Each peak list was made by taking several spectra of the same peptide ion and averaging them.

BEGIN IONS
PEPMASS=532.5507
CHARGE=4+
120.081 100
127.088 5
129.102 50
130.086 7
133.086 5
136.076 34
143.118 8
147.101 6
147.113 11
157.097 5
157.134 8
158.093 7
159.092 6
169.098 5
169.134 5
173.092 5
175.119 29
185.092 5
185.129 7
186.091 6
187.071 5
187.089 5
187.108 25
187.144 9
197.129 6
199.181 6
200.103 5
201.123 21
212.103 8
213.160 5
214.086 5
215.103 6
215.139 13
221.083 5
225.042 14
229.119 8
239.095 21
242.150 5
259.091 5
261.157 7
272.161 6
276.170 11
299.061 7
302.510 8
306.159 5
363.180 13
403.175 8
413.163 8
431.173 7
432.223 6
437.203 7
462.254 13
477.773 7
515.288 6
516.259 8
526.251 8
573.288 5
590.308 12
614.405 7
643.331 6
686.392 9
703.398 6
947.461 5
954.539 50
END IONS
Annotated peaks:
y1: 175.119
y5: 614.405
y8: 954.539
y8++: 477.773
y12++: 686.392
b2: 259.091
b6: 643.331
y1-NH3: 158.093
b5-H2O: 526.251
int(TAV): 272.161
F immonium: 120.081
Peptide: EEITAVLAAFKPQDQVVLR, probability 0.90
Mods: none; Elemental formula: C96H159N25O29; Explained intensity: 32%; Source protein: Probable protease SohB (sohB, P0AG14); Protein positions: 122-140; Stretches of unproven order: I3-V6, A8-K11, P12-D14, Q15-L18

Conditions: The sample was sourced from Escherichia coli. Acquired with HCD fragmentation.